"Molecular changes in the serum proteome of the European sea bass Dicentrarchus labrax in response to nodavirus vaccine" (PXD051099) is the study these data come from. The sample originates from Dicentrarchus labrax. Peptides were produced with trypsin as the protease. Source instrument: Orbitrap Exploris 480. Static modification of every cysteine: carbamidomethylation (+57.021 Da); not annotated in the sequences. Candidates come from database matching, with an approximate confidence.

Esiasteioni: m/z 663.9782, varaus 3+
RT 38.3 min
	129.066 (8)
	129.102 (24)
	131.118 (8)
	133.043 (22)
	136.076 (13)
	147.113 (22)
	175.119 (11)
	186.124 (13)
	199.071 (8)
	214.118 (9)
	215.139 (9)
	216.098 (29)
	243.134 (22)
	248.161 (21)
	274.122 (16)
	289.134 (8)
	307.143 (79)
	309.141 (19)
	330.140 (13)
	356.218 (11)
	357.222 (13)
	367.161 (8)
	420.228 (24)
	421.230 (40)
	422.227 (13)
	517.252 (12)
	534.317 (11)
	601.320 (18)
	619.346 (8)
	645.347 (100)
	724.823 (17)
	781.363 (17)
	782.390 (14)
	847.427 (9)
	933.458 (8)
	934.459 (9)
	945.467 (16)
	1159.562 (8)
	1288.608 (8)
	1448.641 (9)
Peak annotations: 147.113 y(1) +K; 248.161 y(2) +T; 619.346 y(5) +KQD; 945.467 y(7) +YY; 1159.562 y(9) +DV; 1288.608 y(10) +E; 1448.641 y(11) +C; 724.823 y(11)++; 781.363 y(12)++ +I; 216.098 b(2) +TN; 330.140 b(3) +N; 129.102 y(1)-H2O; 199.071 b(2)-NH3; 420.228 internal YKQ; 133.043 C(cam) immonium; 136.076 Y immonium
Ranking: {"TNNVICEDVYYKQDTK": 0.99}
Molecular formula: C85H132N22O31S
Species: Dicentrarchus labrax
Neutral mass: 1988.913 Da
Stretches of unproven order: T1-N2, D8-V9, K12-D14